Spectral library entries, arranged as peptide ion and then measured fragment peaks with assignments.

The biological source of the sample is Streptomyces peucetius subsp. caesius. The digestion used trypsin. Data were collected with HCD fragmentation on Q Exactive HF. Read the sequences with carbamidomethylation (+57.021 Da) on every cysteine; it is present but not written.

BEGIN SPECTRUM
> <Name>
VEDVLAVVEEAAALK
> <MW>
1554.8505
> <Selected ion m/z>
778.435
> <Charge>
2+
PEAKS
	120.081(8)
	129.102(10) (y(1)-H2O)
	130.086(7) (y(1)-NH3)
	136.076(7)
	143.118(8) (AV-CO internal)
	147.113(13) (y(1))
	169.097(8)
	169.133(11)
	171.113(16) (AV internal)
	175.119(5)
	183.113(6)
	185.128(7) (LA internal)
	185.165(7) (VL-CO internal)
	187.108(16) (DV-CO internal)
	197.128(14)
	201.123(31) (a(2))
	213.160(14) (VL internal)
	215.103(11) (DV internal)
	224.401(13)
	229.118(41) (b(2))
	239.174(6)
	245.076(15) (ED internal)
	260.196(10) (y(2))
	284.198(14) (VLA internal)
	298.139(8)
	300.155(5)
	301.504(7)
	326.134(9) (b(3)-H2O)
	328.186(16) (DVL internal)
	331.233(14) (y(3))
	344.146(100) (b(3))
	399.221(11) (DVLA internal)
	402.271(12) (y(4))
	415.222(22) (a(4))
	439.217(6)
	443.212(13) (b(4))
	457.230(14) (EDVL internal)
	473.308(10) (y(5))
	498.293(7)
	500.235(5)
	510.256(6)
	514.253(6)
	528.270(13)
	571.272(10)
	599.306(5)
	602.347(9) (y(6))
	627.334(10) (b(6))
	630.267(4)
	642.312(7)
	670.340(14)
	712.371(7)
	731.391(14) (y(7))
	741.378(8)
	816.461(4)
	830.464(33) (y(8))
	854.456(5)
	929.534(29) (y(9))
	989.520(5)
	1000.566(51) (y(10))
	1113.653(26) (y(11))
	1155.627(8)
	1156.639(14)
	1271.666(4)
	1327.737(10) (y(13))
END SPECTRUM
Est. probability: 99%

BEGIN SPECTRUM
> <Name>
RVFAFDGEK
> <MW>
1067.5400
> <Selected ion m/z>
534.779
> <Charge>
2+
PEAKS
	74.061(9)
	84.045(18) (imm(E-H2O))
	84.081(76) (imm(K-NH3))
	86.097(59)
	102.055(24) (imm(E))
	110.072(32)
	112.087(10) (imm(R-NH3))
	115.087(9)
	120.081(24) (imm(F))
	127.087(100)
	129.102(94) (y(1)-H2O)
	130.087(51) (y(1)-NH3)
	131.081(12)
	136.076(97)
	141.066(13)
	141.102(9)
	143.118(7)
	147.113(66) (y(1))
	158.093(10)
	159.077(13)
	169.097(7)
	171.112(7)
	173.129(20)
	175.119(57)
	185.165(9)
	186.123(9)
	187.072(9)
	201.123(14)
	213.087(7)
	239.098(7)
	240.134(9)
	249.160(44)
	255.108(8)
	256.129(26)
	258.144(11) (y(2)-H2O)
	277.155(7)
	284.124(28)
	299.060(10)
	310.141(9)
	333.177(39) (y(3))
	353.147(8)
	355.161(30)
	474.283(14) (b(4))
	478.306(33)
	503.293(15)
	513.806(7)
	525.771(9) (precursor-H2O^2)
	526.268(11) (precursor-NH3^2)
	529.309(7)
	543.287(6)
	607.285(7)
	616.380(27)
	621.354(10) (b(5))
	664.393(8)
	715.451(18)
	719.355(9) (b(6)-NH3)
	729.349(29)
	736.378(48) (b(6))
	786.486(37)
	793.376(27)
	858.477(9)
	894.446(16) (a(8))
	915.523(14)
	922.443(16) (b(8))
END SPECTRUM
Est. probability: 98%

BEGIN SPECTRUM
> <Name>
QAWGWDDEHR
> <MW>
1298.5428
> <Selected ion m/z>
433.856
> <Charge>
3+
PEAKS
	101.071(9) (a(1))
	110.072(27) (imm(H))
	120.081(39)
	129.103(100)
	130.065(26)
	132.081(21)
	136.076(15)
	140.071(6)
	143.118(5)
	154.097(13)
	155.081(12)
	157.133(10)
	158.093(6) (y(1)-NH3)
	159.092(68) (imm(W))
	159.113(71)
	170.060(11)
	172.108(5) (a(2))
	175.119(50) (y(1))
	177.103(31)
	182.092(10) (b(2)-H2O)
	184.108(6)
	187.087(13)
	187.108(9)
	187.144(11)
	208.109(5)
	212.107(14) (y(3)-H2O^2)
	216.114(12)
	224.426(6)
	224.451(9)
	226.118(5)
	244.107(5)
	267.107(6)
	277.092(6)
	292.143(7)
	295.104(15)
	301.514(9)
	312.178(17) (y(2))
	331.191(10)
	336.142(7) (y(5)^2)
	352.482(6)
	359.720(5)
	402.212(5)
	419.241(49)
	420.666(8) (y(6)-NH3^2)
	425.193(6) (b(4)-H2O)
	441.219(11) (y(3))
	447.238(7)
	472.323(15)
	516.261(9)
	533.285(46)
	542.719(5)
	550.309(5)
	556.247(12) (y(4))
	560.338(7)
	569.341(6)
	571.393(13)
	605.309(6)
	661.374(23)
	671.270(23) (y(5))
	675.365(19)
	681.372(8)
	774.434(11)
	887.528(5)
	914.380(5) (y(7))
END SPECTRUM
Est. probability: 99%

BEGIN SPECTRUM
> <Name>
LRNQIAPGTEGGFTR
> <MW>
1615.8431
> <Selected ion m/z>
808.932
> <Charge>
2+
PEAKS
	117.066(13)
	120.081(11) (imm(F))
	129.102(31)
	130.087(25)
	136.076(17)
	147.113(43)
	158.093(8) (y(1)-NH3)
	162.088(23)
	175.119(41) (y(1))
	202.222(8)
	202.244(8)
	225.064(14)
	228.098(10)
	228.169(8)
	246.181(42)
	253.166(36) (b(2)-NH3)
	259.140(10) (y(2)-NH3)
	270.193(22) (b(2))
	273.120(27)
	276.167(10) (y(2))
	345.252(10)
	384.236(11) (b(3))
	402.163(16)
	458.336(11)
	466.242(12)
	485.199(31)
	487.263(100)
	495.270(11) (b(4)-NH3)
	503.209(18)
	537.278(41) (y(5))
	579.763(51)
	597.384(10) (a(5))
	598.289(11)
	625.381(10) (b(5))
	636.305(45)
	685.834(20)
	696.418(40) (b(6))
	743.872(9) (y(14)-NH3^2)
	758.383(18)
	786.918(24)
	791.407(13)
	799.921(21) (precursor-H2O^2)
	800.418(34) (precursor-NH3^2)
	859.423(18)
	861.417(8)
	904.414(10) (y(9)-NH3)
	921.444(57) (y(9))
	930.458(25)
	992.478(43) (y(10))
	1001.510(32)
	1002.501(12)
	1043.498(11)
	1080.576(21) (b(10))
	1105.564(14) (y(11))
	1114.589(13)
	1158.520(32)
	1215.632(13)
	1271.606(23)
	1342.685(15)
	1347.667(29) (y(13))
	1370.666(28)
	1441.730(8)
	1442.727(17) (b(14))
	1460.740(8)
END SPECTRUM
Est. probability: 99%